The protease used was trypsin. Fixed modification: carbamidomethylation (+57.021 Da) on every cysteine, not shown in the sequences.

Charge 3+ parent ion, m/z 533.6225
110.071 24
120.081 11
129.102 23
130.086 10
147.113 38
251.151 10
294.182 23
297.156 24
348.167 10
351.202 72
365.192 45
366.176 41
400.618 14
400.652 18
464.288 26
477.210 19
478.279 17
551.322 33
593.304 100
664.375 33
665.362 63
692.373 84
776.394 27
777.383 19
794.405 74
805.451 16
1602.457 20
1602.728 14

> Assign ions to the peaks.
147.113 y1+ +K, 294.182 y2+ +F, 351.202 y3+ +G, 464.288 y4+ +L, 551.322 y5+ +S, 665.362 y6+ +N, 794.405 y7+ +E, 365.192 b3+ +VQH, 478.279 b4+ +I, 593.304 b5+ +D, 297.156 b5++, 692.373 b6+ +V, 805.451 b7+ +L, 129.102 y1-H2O+, 130.086 y1-NH3+, 776.394 y7-H2O+, 777.383 y7-NH3+, 348.167 b3-NH3+, 664.375 a6+, 251.151 int(HI), 366.176 int(HID), 110.071 imm(H), 120.081 imm(F)

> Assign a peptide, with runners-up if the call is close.
VQHIDVLENSLGFK
Match probability: 0.99

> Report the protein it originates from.
Major urinary protein 5 (Mup4l1, A0A096MIX6), residues 61 to 74 (not unique: other genes encoding it, 2).

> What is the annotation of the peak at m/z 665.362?
Ion: y6+. m/z: 665.362. Corresponds to the last 6 residues (NSLGFK), charge 1+.

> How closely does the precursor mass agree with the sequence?
Computed m/z 533.6227, giving -0.5 ppm error.